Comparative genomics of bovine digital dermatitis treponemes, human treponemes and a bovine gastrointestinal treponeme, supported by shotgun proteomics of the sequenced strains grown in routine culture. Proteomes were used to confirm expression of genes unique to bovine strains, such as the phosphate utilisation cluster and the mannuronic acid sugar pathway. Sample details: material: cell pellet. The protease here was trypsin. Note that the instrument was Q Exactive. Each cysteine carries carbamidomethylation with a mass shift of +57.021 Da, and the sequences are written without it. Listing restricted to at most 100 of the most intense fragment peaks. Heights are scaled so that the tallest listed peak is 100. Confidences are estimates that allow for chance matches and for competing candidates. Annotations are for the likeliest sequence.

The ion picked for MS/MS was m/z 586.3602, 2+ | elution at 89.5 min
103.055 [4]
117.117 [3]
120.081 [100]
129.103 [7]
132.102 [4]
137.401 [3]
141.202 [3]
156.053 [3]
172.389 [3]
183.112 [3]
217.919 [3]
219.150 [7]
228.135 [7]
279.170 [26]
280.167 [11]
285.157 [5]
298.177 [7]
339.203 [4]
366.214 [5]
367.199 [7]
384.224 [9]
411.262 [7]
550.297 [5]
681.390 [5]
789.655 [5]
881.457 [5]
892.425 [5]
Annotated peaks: y1 = 132.102 | y2 = 279.170 | b2 = 228.135 | b3 = 285.157 | b4 = 384.224 | b7 = 681.390 | b4-H2O = 366.214 | b4-NH3 = 367.199 | b6-H2O = 550.297 | PSI-H2O internal = 280.167 | PSI internal = 298.177 | PSII internal = 411.262 | F immonium = 120.081
Rank 1: QVGVPSIIVFL
P(correct): 0.99
Formula: C57H94N12O14; Precursor error: +3.9 ppm; Precursor neutral mass: 1170.706 Da; Peptide ends: one end was not made by the enzyme